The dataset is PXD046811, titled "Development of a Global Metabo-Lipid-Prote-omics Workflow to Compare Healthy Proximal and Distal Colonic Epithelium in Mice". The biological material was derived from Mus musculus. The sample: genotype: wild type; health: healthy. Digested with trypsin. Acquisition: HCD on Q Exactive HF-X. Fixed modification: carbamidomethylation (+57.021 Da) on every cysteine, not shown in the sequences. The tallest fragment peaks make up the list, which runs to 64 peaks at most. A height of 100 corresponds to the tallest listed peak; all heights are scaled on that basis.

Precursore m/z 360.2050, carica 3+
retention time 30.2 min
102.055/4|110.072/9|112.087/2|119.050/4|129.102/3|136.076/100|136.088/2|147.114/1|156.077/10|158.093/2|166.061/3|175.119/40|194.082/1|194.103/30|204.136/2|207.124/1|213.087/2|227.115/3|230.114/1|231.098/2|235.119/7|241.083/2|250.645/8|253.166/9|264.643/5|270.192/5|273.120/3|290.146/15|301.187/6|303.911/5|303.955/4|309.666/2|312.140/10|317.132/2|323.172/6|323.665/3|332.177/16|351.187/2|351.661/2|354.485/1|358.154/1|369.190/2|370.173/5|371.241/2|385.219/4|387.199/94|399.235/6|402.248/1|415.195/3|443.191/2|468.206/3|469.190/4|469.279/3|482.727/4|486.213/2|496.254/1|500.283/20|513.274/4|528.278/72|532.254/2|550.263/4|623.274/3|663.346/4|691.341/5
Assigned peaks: none
Candidate sequences: unknown
Precursor neutral mass: 1077.593 Da